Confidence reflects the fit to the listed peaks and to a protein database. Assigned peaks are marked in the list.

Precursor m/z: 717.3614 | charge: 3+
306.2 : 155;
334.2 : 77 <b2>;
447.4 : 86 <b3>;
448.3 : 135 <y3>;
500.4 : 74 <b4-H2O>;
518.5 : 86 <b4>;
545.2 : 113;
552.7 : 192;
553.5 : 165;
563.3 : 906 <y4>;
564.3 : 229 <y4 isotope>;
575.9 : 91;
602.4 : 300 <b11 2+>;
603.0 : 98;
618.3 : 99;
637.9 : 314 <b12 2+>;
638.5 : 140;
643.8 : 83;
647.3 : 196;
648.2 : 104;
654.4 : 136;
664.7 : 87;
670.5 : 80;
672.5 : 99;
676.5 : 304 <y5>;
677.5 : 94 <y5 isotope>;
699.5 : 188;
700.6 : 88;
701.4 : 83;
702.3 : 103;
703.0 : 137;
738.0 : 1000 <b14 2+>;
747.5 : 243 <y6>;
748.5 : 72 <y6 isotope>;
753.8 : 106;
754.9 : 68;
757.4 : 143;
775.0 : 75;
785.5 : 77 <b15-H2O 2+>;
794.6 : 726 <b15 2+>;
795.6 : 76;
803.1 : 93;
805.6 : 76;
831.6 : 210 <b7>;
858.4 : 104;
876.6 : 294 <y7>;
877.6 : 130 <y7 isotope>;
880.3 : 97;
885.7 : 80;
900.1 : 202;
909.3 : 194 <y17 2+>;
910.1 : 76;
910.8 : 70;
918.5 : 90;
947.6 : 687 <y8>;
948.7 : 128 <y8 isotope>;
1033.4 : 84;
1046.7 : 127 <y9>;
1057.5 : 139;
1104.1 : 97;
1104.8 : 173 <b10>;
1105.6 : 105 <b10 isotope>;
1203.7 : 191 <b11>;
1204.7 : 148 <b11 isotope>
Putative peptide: (+57.02)-YIIAEALSDAVAEALDWDK
How sure: 0.70

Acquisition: The specimen is from Staphylococcus aureus subsp. aureus str. Newman. Conditions of this sample: strain: Newman; material: cells; medium: chemically defined medium without methionine; treatment: methionine addition after methionine deprivation; dose: 10 mM methionine; time: 240 min after methionine addition; method: Orbitrap Elite, label-free. The peptides come from proteins digested with trypsin. These are CID spectra. Fragment m/z values are accurate only to about 0.5.